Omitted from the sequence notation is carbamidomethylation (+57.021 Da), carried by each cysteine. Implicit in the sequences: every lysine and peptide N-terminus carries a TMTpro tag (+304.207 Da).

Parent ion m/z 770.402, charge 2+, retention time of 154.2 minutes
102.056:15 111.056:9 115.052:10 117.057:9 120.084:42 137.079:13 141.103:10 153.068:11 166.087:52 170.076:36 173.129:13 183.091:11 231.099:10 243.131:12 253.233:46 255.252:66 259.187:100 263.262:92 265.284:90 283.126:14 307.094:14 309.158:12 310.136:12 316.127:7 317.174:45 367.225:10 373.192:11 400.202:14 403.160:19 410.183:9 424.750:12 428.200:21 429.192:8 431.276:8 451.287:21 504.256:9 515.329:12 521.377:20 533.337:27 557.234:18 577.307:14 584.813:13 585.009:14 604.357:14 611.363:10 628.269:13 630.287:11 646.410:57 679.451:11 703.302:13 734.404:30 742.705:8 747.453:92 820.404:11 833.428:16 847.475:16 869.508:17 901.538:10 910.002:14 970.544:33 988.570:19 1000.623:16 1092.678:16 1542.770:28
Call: EVLTPGSWEAF
Probability: 99%
Modifications: only the fixed ones | Source protein: Tuftelin-interacting protein 11 (Tfip11, G3HTC0) | Organism: Cricetulus griseus | Specificity: one end was not made by the enzyme
Interpreted peaks:
102.056 15 immonium E
111.056 9 unassigned
115.052 10 unassigned
117.057 9 unassigned
120.084 42 unassigned
137.079 13 unassigned
141.103 10 unassigned
153.068 11 unassigned
166.087 52 y1
170.076 36 unassigned
173.129 13 unassigned
183.091 11 unassigned
231.099 10 unassigned
243.131 12 unassigned
253.233 46 unassigned
255.252 66 unassigned
259.187 100 unassigned
263.262 92 unassigned
265.284 90 unassigned
283.126 14 unassigned
307.094 14 unassigned
309.158 12 unassigned
310.136 12 unassigned
316.127 7 unassigned
317.174 45 unassigned
367.225 10 unassigned
373.192 11 unassigned
400.202 14 unassigned
403.160 19 unassigned
410.183 9 unassigned
424.750 12 unassigned
428.200 21 unassigned
429.192 8 unassigned
431.276 8 unassigned
451.287 21 unassigned
504.256 9 unassigned
515.329 12 unassigned
521.377 20 unassigned
533.337 27 unassigned
557.234 18 unassigned
577.307 14 unassigned
584.813 13 unassigned
585.009 14 unassigned
604.357 14 unassigned
611.363 10 unassigned
628.269 13 unassigned
630.287 11 unassigned
646.410 57 b3
679.451 11 unassigned
703.302 13 unassigned
734.404 30 unassigned
742.705 8 unassigned
747.453 92 b4
820.404 11 unassigned
833.428 16 unassigned
847.475 16 unassigned
869.508 17 unassigned
901.538 10 b6
910.002 14 unassigned
970.544 33 b7-H2O
988.570 19 b7
1000.623 16 unassigned
1092.678 16 unassigned
1542.770 28 unassigned

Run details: Material from Cricetulus griseus was analysed. The sample: run type: fraction series; strain: CHO-K1 GS; material: cells; extract: tryptic peptides, high pH reversed-phase fraction; fraction: fraction 2. Proteolysis was carried out with trypsin. Spectrometer: timsTOF Pro.